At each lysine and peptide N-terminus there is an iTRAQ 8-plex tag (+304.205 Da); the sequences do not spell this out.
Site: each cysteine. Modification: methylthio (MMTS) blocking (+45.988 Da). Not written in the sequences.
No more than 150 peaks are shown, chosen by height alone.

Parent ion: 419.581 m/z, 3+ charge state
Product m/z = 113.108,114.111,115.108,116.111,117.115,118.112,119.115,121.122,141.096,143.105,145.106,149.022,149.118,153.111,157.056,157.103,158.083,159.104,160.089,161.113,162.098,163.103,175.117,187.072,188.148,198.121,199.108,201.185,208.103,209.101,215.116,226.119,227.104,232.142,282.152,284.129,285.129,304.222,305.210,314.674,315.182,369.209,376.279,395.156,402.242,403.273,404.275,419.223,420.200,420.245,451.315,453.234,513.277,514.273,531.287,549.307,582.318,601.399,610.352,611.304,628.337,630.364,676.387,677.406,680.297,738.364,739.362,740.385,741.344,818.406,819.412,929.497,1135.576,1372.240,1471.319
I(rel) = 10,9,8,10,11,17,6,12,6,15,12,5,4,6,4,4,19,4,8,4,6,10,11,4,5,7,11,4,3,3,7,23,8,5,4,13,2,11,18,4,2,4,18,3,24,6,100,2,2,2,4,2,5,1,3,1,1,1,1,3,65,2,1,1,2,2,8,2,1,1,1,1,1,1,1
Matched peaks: y1 +R = 175.117 | y2 +G = 232.142 | y4 +GL = 402.242 | y5 +E = 531.287 | y6 +P = 628.337 | y6^2 = 314.674 | b1 +V = 404.275 | y2-NH3 = 215.116 | y5-H2O = 513.277 | y6-NH3 = 611.304 | y7-NH3 = 739.362 | a1 = 376.279 | a3 = 601.399 | int. EG = 187.072 | int. PQ-CO = 198.121 | int. PQ = 226.119 | tag ion = 305.210 | reporter = 113.108 | reporter = 114.111 | reporter = 115.108 | reporter = 116.111 | reporter = 117.115 | reporter = 118.112 | reporter = 119.115 | reporter = 121.122
Candidates:
  VPQPEGLGR	confident
Mods: only the fixed ones
Elemental formula: C48[13C]7H93N16[15N]O16
Calculated monoisotopic mass: 1255.7191 Da
Explained intensity: 64%
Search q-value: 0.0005
From protein: Isoform 4 of Plectin (PLEC, Q15149-4)
Residues: 8-16
Organism: Homo sapiens
Neutral mass: 1255.721 Da
Order not shown by the fragments: P2-Q3, G6-L7

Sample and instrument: The sample material stems from Homo sapiens. Conditions of this sample: strain: Calu-3; material: cells. Proteins were subjected to digestion with trypsin. Tandem mass spectra were obtained on TripleTOF 5600.